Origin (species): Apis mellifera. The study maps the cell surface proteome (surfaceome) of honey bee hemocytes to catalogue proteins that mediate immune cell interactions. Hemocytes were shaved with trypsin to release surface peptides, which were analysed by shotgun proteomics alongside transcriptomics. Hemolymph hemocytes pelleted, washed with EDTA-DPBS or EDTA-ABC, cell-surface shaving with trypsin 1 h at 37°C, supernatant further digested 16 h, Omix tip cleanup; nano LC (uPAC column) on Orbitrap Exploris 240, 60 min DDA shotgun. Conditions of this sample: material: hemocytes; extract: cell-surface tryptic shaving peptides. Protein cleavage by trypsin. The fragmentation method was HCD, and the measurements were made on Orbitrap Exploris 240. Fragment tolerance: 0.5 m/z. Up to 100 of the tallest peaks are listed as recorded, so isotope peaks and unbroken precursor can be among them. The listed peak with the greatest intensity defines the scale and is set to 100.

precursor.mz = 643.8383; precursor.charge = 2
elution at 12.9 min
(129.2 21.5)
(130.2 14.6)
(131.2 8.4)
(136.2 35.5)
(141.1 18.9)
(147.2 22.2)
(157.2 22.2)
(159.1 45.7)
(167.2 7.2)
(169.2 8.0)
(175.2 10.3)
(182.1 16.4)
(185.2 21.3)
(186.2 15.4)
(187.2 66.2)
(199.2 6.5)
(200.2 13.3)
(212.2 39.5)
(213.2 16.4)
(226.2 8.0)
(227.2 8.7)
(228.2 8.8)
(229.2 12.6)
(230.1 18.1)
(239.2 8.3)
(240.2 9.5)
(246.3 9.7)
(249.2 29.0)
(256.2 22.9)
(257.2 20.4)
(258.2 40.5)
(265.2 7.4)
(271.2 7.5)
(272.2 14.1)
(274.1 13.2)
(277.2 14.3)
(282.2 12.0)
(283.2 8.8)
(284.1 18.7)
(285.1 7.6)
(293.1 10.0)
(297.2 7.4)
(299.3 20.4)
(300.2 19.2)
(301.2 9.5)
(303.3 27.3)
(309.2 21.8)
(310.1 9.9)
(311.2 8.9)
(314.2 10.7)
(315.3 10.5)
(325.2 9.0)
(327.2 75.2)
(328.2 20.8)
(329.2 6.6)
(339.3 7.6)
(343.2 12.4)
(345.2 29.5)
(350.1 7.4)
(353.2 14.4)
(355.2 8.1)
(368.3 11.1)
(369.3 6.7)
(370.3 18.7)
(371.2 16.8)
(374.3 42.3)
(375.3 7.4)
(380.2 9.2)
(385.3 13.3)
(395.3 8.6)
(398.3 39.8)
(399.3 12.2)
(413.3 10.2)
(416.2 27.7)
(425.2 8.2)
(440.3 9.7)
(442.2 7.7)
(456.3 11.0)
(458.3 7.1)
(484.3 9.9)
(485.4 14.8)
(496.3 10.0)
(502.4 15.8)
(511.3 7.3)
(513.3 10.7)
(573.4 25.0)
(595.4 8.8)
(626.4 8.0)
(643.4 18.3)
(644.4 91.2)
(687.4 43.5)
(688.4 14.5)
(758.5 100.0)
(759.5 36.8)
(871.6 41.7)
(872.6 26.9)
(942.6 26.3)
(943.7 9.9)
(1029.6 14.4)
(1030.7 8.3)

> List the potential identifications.
ADASAIANAQAGVK (99%)

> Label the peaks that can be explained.
129.2 y1-H2O; 147.2 y1; 159.1 a2; 169.2 b2-H2O; 187.2 b2; 230.1 a3; 240.2 b3-H2O; 246.3 y2; 258.2 b3; 303.3 y3; 327.2 b4-H2O; 345.2 b4; 374.3 y4; 375.3 y4 isotope; 398.3 b5-H2O; 399.3 b5-H2O isotope; 416.2 b5; 484.3 y5-H2O; 485.4 y5-NH3; 502.4 y5; 511.3 b6-H2O; 573.4 y6; 687.4 y7; 688.4 y7 isotope; 758.5 y8; 759.5 y8 isotope; 871.6 y9; 872.6 y9 isotope; 942.6 y10; 943.7 y10 isotope; 1029.6 y11; 1030.7 y11 isotope

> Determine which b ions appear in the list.
b2, b3, b4 and b5.

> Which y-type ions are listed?
y1, y2, y3, y4, y5, y6, y7, y8, y9, y10 and y11.

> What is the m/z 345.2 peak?
The identity of the m/z 345.2 peak is b4: the first 4 residues (ADAS), charge 1+.